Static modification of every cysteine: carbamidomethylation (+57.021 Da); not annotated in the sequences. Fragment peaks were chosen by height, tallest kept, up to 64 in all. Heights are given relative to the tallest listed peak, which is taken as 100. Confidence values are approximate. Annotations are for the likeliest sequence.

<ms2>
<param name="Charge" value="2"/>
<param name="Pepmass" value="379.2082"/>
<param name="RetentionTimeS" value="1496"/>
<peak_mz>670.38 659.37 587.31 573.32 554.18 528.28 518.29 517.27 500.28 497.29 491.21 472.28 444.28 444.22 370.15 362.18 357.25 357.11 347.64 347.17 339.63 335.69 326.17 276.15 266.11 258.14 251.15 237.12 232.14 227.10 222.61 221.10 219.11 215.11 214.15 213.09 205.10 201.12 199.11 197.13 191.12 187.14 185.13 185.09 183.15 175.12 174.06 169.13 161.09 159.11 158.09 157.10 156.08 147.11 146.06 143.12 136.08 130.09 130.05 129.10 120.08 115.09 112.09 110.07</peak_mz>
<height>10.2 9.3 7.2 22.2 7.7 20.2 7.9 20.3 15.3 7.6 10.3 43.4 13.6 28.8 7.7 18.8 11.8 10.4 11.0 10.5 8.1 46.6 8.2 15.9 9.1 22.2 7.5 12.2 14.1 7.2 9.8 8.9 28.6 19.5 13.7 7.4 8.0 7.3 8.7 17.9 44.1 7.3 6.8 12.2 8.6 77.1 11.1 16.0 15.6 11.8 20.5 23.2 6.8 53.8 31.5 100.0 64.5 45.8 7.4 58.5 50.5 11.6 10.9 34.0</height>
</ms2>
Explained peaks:
147.11  y1 +K
357.25  y3 +PI
444.28  y4 +S
573.32  y5 +E
670.38  y6 +P
335.69  y6(2+)
185.09  b2 +SP
129.10  y1-H2O
130.09  y1-NH3
157.10  a2
Possible peptides:
  SPESPIK 98%
Precursor error: +0.1 ppm; Bond coverage: 5 of 6; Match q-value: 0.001; Protein: Tissue factor (F3, P30931); Location: 231-237; Taxon: Bos taurus; Order taken from the database: P5-I6

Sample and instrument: The sample is from Bos taurus. Recorded for this sample: material: rod outer segment membranes. Proteins were proteolysed with trypsin. Setup: Orbitrap Exploris 480, HCD.